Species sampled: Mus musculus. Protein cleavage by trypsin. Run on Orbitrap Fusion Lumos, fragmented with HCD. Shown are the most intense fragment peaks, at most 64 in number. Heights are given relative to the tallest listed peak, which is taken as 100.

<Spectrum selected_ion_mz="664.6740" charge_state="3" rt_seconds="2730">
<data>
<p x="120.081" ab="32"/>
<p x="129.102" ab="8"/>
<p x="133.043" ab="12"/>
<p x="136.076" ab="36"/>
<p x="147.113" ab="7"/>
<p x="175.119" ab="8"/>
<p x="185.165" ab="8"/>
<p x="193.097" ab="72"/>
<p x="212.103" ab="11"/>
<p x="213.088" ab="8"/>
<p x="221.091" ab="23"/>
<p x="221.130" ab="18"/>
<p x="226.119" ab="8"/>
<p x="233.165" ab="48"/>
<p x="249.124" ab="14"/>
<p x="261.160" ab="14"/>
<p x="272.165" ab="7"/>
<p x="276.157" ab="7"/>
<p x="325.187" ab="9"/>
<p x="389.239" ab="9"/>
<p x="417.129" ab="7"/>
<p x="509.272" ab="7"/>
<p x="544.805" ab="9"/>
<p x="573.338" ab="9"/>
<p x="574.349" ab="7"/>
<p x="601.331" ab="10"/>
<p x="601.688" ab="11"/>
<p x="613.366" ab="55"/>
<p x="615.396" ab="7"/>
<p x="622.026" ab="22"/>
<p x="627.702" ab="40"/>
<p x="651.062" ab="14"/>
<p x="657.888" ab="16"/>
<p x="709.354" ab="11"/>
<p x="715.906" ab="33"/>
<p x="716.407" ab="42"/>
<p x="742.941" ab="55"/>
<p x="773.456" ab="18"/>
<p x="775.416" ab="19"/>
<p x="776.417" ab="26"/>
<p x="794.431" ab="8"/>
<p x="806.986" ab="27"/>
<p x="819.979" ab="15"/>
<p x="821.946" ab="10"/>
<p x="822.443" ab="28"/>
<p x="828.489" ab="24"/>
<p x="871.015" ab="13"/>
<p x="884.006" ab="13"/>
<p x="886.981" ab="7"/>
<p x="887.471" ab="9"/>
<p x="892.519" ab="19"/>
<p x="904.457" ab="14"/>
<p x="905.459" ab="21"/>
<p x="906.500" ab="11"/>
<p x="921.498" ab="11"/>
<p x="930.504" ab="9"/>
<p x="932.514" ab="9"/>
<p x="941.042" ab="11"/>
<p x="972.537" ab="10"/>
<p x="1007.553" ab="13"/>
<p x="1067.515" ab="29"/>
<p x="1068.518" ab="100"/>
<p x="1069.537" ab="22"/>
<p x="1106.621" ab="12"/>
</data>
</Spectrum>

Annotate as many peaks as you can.
mz,ion
147.11,y1
509.27,y4
709.35,y6
822.44,y7
1007.55,y8
1106.62,y9
715.91,y12++
821.95,y14++
221.09,b2
129.10,y1-H2O
544.81,y9-H2O++
193.10,a2
325.19,int(PNI)
136.08,Imm-Y
716.41,y12++ 13C

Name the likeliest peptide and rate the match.
GYEPDPNIVK(cam)LAEQYAK [0.90]

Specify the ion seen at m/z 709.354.
Ion y6 is the peak at m/z 709.354: the last 6 residues (AEQYAK), charge 1+.